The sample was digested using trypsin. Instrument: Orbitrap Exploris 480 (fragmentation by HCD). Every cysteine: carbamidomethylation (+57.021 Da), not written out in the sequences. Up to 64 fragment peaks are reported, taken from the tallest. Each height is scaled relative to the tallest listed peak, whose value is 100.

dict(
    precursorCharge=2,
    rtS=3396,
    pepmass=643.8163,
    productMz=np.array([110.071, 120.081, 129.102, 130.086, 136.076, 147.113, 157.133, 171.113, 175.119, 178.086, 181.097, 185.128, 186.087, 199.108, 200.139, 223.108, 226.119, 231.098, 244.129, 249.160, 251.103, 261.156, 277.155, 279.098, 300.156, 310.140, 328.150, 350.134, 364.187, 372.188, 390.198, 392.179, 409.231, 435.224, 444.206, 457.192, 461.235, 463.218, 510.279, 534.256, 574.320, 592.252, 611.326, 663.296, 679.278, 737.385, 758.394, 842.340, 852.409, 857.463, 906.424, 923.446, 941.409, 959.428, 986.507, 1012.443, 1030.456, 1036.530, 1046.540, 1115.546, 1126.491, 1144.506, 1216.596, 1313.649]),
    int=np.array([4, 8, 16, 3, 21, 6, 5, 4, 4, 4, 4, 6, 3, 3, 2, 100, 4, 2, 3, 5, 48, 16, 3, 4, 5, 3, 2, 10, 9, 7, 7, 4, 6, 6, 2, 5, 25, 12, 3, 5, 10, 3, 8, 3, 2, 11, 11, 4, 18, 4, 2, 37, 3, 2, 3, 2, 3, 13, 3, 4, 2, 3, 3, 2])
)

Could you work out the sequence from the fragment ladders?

The neutral mass of the precursor (m/z 643.8163, 2+) is 1285.618 Da.

Starting from water plus a proton (19.018), the y series reads from the C-terminus:
y1 147.113: +128.095 = K
y2 261.156: +114.043 = N
y3 390.198: +129.042 = E
y4 461.235: +71.037 = A
y5 574.320: +113.085 = L/I
y6 737.385: +163.065 = Y
y7 852.409: +115.024 = D
y8 923.446: +71.037 = A
y9 1036.530: +113.084 = L/I
Mass difference, last y ion to MH+: 250.10 = a mass that would fit S + Y

For the b series, read from the N-terminus and start from a proton (1.007):
b2 251.103: +250.096 = a mass that would fit S + Y
b3 364.187: +113.084 = L/I
b4 435.224: +71.037 = A

These steps get as far as [250.096 Da]LADYLAENK, leaving the gaps open. Mass does not tell L from I, so L stands for either.

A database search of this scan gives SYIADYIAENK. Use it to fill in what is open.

SY accounts for the 250.096 gap (calc. 250.095).
Its calculated mass is 1285.619 Da, and the precursor gives 1285.618.

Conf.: very high, 99%
Explained peaks:
- a2, 223.108
- b2, 251.103
- y8, 923.446
- y4, 461.235
- imm(Y), 136.076
- y7, 852.409
- y2, 261.156
- y1-H2O, 129.102
- y9, 1036.530
- YIAD internal, 463.218
- y6, 737.385
- ADY internal, 350.134
- y5, 574.320
- b3, 364.187
- y3-H2O, 372.188
- y3, 390.198
- IA internal, 185.128
- b4, 435.224
- y1, 147.113
- IAD internal, 300.156
- IA-CO internal, 157.133
- YI-CO internal, 249.160
- DYI internal, 392.179
- DY internal, 279.098
- y2-NH3, 244.129
- YI internal, 277.155
- y1-NH3, 130.086
- y8-NH3, 906.424
- y4-NH3, 444.206